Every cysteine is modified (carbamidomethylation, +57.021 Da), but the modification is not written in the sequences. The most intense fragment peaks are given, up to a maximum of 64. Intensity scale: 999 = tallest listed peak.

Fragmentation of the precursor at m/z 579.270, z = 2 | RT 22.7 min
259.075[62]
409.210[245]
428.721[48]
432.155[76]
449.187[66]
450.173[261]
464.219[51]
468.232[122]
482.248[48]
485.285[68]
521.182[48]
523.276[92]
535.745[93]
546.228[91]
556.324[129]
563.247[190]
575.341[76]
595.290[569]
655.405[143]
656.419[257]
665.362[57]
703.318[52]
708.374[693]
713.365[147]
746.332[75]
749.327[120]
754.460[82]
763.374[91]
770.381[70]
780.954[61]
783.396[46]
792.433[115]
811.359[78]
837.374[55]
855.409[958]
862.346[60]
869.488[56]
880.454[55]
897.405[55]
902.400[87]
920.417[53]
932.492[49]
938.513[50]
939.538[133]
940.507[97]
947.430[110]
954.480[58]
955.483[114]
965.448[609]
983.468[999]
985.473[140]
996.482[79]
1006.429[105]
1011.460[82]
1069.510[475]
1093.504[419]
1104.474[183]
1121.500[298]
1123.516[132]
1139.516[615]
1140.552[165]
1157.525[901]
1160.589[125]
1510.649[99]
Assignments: 409.21 [y3], 432.16 [b4-H2O], 450.17 [b4], 546.23 [b5-NH3], 563.25 [b5], 595.29 [y4], 708.37 [y5], 749.33 [b6], 855.41 [y6], 947.43 [b8-CH4SO], 965.45 [y7-H2O], 983.47 [y7], 1157.53 [parent]
Rank 1: SSQM[Oxidation]IWFDK (99%)
Modified residues: oxidation on M4
Molecular formula: C52H76N12O16S
Monoisotopic mass: 1156.5223 Da
Backbone bonds with an ion: 5 of 8
Order not fixed by the main ion series: F7-K9

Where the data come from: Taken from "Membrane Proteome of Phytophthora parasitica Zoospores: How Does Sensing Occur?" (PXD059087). Sample: Phytophthora nicotianae. Experimental condition: material: zoospore flagella membrane fraction; time: zoospore stage; medium: V8 liquid medium, then 2% water agar for 7 days, zoospores released in water; extract: membrane-enriched (Mem-PER), SDS-PAGE gel band in-gel tryptic digest. Peptides were produced with trypsin as the protease. Analysis was carried out on timsTOF Pro.